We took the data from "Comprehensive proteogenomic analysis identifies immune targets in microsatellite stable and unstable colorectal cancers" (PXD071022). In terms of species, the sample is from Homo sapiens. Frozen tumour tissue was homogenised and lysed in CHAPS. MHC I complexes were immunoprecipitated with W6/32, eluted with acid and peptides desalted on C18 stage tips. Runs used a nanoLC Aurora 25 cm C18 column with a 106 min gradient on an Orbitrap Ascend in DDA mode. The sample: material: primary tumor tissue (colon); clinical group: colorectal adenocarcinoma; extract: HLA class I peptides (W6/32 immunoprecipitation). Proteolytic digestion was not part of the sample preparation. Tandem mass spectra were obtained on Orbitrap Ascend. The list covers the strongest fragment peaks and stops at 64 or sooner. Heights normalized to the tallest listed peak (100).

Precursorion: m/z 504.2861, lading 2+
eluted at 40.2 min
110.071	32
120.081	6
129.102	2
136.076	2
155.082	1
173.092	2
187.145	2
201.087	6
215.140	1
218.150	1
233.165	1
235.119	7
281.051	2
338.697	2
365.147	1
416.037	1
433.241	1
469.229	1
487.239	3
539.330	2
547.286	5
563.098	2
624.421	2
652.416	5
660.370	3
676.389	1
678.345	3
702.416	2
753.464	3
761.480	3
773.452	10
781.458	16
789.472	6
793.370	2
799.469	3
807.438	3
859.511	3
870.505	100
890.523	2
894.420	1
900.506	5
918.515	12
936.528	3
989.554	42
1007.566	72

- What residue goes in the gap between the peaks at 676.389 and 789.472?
  The observed gap, 113.083, agrees with the residue mass of leucine or isoleucine (L/I), 113.084.

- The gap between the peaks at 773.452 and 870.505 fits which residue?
  Spacing 97.053 -> proline (P), residue mass 97.053.

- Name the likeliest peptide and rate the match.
  HPARLTIEA 99%

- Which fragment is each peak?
  110.071 is immonium H, 187.145 is internal-LT-28, 201.087 is y2-18, 215.140 is internal-LT, 235.119 is b2, 338.697 is b6^2, 539.330 is internal-PARLT, 652.416 is internal-PARLTI, 676.389 is b6, 702.416 is y6, 761.480 is a7, 773.452 is y7, 789.472 is b7, 870.505 is y8, 890.523 is a8, 900.506 is b8-18, 918.515 is b8, 1007.566 is p

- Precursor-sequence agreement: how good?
  Calculated m/z 504.2853 implies an error of +1.7 ppm.

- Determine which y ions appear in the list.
  y6, y7 and y8.